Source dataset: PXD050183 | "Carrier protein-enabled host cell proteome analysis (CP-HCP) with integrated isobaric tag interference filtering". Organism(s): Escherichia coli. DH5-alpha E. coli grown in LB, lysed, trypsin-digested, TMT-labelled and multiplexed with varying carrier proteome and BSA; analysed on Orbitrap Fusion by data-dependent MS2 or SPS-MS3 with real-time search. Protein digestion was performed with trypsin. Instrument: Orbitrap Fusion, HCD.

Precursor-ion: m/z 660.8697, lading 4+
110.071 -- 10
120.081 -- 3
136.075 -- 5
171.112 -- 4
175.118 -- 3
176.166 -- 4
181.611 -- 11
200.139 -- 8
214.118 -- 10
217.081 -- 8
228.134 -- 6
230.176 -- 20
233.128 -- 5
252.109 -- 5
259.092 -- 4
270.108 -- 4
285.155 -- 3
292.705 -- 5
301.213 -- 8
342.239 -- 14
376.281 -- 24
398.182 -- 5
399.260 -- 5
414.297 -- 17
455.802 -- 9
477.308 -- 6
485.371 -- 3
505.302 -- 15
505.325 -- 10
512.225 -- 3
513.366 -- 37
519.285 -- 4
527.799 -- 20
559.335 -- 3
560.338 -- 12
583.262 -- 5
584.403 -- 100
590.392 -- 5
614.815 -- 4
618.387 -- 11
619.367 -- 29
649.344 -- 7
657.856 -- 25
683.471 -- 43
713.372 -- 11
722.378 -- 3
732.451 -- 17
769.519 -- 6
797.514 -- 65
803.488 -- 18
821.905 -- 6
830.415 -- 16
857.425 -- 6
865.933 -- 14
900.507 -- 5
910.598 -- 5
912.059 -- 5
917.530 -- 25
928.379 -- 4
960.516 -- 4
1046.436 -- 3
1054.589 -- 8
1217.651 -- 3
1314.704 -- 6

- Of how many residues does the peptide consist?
  20 residues in total.

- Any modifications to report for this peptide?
  Yes, as follows: a TMT 6/10/11-plex tag on the N-terminus and a TMT 6/10/11-plex tag on K20.

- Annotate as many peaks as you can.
  * 376.281 = y1
* 505.325 = y2
* 619.367 = y3
* 732.451 = y4
* 803.488 = y5
* 917.530 = y6
* 1054.589 = y7
* 527.799 = y7^2+
* 1217.651 = y8
* 1314.704 = y9
* 657.856 = y9^2+
* 722.378 = y10^2+
* 830.415 = y12^2+
* 865.933 = y13^2+
* 301.213 = b1
* 414.297 = b2
* 513.366 = b3
* 584.403 = b4
* 683.471 = b5
* 797.514 = b6
* 910.598 = b7
* 900.507 = y6-NH3
* 519.285 = y7-NH3^2+
* 649.344 = y9-NH3^2+
* 713.372 = y10-H2O^2+
* 821.905 = y12-NH3^2+
* 857.425 = y13-NH3^2+
* 485.371 = a3
* 769.519 = a6
* 171.112 = int. VA
* 200.139 = int. NL-CO
* 214.118 = int. VN
* 217.081 = int. SE
* 228.134 = int. NL
* 252.109 = int. HN
* 259.092 = int. EE
* 285.155 = int. AVN
* 512.225 = int. PYHN
* 110.071 = imm H
* 136.075 = imm Y

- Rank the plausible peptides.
  (tmt)-ALVAVNLASEEPYHNALNEK(tmt)
Match probability: 99%

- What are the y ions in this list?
  y1, y2, y3, y4, y5, y6, y7, y8, y9, y10, y12 and y13.

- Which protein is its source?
  Universal stress protein E (uspE, P0AAC2), residues 156 to 175.